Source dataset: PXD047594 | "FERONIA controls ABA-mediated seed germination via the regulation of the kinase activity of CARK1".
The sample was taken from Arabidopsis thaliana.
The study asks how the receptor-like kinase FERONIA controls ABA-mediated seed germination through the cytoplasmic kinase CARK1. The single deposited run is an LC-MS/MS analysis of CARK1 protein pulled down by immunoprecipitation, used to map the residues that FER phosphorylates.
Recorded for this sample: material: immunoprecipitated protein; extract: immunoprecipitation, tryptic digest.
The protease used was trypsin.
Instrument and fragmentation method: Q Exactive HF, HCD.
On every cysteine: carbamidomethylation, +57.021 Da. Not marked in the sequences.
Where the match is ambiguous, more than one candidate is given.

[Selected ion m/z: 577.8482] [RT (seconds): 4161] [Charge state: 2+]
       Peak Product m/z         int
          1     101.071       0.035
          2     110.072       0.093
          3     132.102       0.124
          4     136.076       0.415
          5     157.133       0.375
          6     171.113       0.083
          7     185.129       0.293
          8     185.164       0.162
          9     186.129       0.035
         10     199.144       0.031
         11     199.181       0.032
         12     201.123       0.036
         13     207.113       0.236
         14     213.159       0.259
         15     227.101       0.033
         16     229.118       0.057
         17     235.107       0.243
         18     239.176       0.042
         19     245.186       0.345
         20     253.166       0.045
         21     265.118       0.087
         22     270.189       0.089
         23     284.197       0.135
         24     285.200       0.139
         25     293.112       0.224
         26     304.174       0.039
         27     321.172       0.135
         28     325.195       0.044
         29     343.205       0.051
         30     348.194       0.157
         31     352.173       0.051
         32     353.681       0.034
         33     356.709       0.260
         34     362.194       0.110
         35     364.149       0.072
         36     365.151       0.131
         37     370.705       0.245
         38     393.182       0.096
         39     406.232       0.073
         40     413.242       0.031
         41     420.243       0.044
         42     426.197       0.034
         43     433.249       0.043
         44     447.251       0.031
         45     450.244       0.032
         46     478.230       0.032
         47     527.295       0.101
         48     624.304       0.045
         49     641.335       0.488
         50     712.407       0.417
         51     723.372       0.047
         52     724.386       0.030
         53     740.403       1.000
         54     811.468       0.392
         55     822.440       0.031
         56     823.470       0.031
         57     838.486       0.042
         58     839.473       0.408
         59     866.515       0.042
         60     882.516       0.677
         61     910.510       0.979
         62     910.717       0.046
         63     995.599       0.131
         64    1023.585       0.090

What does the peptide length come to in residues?
The peptide is 10 residues long.

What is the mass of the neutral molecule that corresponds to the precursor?
In daltons, 1153.682, from (m/z − 1.00728) × 2.

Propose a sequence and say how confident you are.
LRQENVVALL (confidence 99%)

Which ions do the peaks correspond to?
740.403,b6
910.510,b8
882.516,a8
641.335,b5
712.407,a6
839.473,b7
157.133,int AL-CO
245.186,y2
185.129,int AL
370.705,b6^2
321.172,b5^2
284.197,int VAL
995.599,a9
132.102,y1
362.194,b6-NH3^2
527.295,b4
1023.585,b9
270.189,b2
171.113,int VA
723.372,b6-NH3
624.304,b5-NH3
253.166,b2-NH3
420.243,b7^2
101.071,imm. Q
199.144,int VV
822.440,b7-NH3

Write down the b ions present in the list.
b2, b4, b5, b6, b7, b8 and b9.

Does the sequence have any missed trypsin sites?
The enzyme failed to cut after R2, giving a count of 1.

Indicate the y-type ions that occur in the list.
y1 and y2.